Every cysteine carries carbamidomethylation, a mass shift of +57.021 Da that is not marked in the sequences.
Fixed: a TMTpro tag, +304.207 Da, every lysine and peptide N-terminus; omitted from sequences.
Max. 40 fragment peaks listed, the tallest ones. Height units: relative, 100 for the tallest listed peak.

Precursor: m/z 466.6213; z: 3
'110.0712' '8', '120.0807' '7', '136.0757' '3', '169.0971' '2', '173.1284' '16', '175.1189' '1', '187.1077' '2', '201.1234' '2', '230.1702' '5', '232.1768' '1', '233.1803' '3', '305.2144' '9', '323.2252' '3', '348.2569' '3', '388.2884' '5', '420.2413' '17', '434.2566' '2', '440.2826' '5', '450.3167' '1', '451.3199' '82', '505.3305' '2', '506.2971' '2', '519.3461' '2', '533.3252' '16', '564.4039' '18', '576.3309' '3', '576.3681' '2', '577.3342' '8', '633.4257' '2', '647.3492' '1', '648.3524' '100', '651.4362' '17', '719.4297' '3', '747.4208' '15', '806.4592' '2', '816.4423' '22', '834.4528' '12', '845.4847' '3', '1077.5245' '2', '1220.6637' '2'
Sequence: DLDVSIK
Certainty: firm, 99%
Formula: C50[13C]14H110N10[15N]4O19 | Calculated monoisotopic mass: 1396.8423 Da | Precursor error: -0.1 ppm | Explained intensity: 83% | Bonds covered: 6 of 6 | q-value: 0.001 | Organism: Rattus norvegicus | Order not shown by the fragments: none
Peak labels: 169.0971 internal-VS-18, 173.1284 internal-SI-28, 187.1077 internal-VS, 201.1234 internal-SI, 305.2144 cleaved tag, 420.2413 b1, 451.3199 y1, 505.3305 a2, 533.3252 b2, 564.4039 y2, 633.4257 y3-18, 648.3524 b3, 651.4362 y3, 719.4297 a4, 747.4208 b4, 806.4592 a5, 816.4423 b5-18, 834.4528 b5

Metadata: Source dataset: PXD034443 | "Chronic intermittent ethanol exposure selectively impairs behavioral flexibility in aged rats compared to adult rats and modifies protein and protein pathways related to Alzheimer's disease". Organism: Rattus norvegicus. Experimental condition: material: hippocampus; time: aged (70 weeks old at start); tmt mix: ethanol gavage and water gavage rats; fraction: 1. enzyme=trypsin. The instrument was Q Exactive HF.